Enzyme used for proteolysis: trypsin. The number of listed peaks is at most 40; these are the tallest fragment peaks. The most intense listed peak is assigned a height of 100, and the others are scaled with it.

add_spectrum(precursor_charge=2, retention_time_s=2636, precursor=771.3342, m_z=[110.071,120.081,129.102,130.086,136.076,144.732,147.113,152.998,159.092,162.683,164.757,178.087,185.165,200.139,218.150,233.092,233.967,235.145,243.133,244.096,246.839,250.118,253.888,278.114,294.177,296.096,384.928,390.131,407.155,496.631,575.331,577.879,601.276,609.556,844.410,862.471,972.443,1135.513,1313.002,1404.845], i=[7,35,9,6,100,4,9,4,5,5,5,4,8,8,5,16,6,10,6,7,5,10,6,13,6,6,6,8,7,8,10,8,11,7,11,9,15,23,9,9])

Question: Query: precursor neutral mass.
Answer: It comes to 1540.654 Da, via (m/z − 1.00728) × 2.

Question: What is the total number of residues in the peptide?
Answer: A total of 11 residues.

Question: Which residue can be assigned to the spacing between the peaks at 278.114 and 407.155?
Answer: The spacing of 129.041 matches glutamate (E), whose residue mass is 129.043.

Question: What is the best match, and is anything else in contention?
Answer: YNEYELEC[Carbamidomethyl]FFK (prob. 99%)

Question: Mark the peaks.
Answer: 136.076 = Y immonium, 120.081 = F immonium, 1135.513 = y8+, 972.443 = y7+, 278.114 = b2+, 601.276 = y4+, 250.118 = a2+, 147.113 = y1+, 129.102 = y1-H2O+, 390.131 = b3-NH3+, 407.155 = b3+, 244.096 = internal NE, 294.177 = y2+, 130.086 = y1-NH3+, 243.133 = internal EL

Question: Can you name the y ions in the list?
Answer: y1, y2, y4, y7 and y8.

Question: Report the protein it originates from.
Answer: Restriction endonuclease (C2R92_00835, A0A2T6SZ62, Helicobacter pylori), residues 62 to 72 (other genes whose proteins hold it: 8).